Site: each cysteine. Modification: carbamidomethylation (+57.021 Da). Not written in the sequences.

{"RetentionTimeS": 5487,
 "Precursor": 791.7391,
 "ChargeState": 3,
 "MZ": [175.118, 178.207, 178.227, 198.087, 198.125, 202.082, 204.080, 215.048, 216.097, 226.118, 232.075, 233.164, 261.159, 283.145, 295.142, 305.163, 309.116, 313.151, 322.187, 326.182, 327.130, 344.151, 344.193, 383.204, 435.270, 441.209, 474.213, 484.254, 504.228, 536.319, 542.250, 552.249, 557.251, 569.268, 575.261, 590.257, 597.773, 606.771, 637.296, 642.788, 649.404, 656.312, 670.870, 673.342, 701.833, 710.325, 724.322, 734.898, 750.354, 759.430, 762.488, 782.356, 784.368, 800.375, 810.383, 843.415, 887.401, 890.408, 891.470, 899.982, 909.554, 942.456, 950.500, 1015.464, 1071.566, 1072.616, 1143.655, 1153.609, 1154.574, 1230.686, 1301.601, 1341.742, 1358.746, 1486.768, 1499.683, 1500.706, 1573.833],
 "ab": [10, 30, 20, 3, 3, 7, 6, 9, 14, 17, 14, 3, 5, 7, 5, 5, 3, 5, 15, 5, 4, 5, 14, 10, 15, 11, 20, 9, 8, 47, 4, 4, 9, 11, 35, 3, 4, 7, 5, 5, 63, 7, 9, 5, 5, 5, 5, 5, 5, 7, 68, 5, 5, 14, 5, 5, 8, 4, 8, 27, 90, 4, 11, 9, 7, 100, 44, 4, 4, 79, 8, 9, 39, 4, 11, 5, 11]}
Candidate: ACK[GG]TPQSQQSAYFLLTLFR (99%)
Formula: C106H165N29O31S; Calculated mass: 2372.1947 Da; Precursor mass error: +0.3 ppm; Share of listed intensity explained: 80%; Bonds covered: 16 of 18; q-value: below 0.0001; Protein's organism: Homo sapiens; Measured neutral mass: 2372.195 Da
Fragment annotation:
ion	m/z
y1	175.12
int QS-H2O	198.09
int PQ-CO	198.13
a2	204.08
int QS	216.10
int PQ	226.12
b2	232.08
int FL-CO	233.16
int FL	261.16
int PQS-H2O	295.14
y2-NH3	305.16
int PQS	313.15
y2	322.19
int K[GG]T-H2O	326.18
int K[GG]T	344.19
y3	435.27
int PQSQ	441.21
b3	474.21
y4	536.32
b4-H2O	557.25
int PQSQQ	569.27
b4	575.26
b10-H2O(2+)	606.77
b11-NH3(2+)	642.79
y5	649.40
y11-H2O(2+)	670.87
b12-NH3(2+)	724.32
y12-H2O(2+)	734.90
y6	762.49
b6-H2O	782.36
b6	800.38
b7	887.40
y15-NH3(2+)	891.47
y15(2+)	899.98
y7	909.55
y16(2+)	950.50
b8	1015.46
y17(2+)	1071.57
y8	1072.62
y9	1143.66
y10	1230.69
b11	1301.60
y11	1358.75
y13	1573.83

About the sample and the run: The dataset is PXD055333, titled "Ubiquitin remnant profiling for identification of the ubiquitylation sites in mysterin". Origin (species): Homo sapiens. The sample: strain: HEK293T; material: cells; genotype: mysterin RING finger mutant (H4014N) overexpression; extract: K-ε-GG ubiquitin remnant peptide enrichment. The protease here was trypsin. MS instrument: Orbitrap Fusion Lumos | fragmentation: HCD.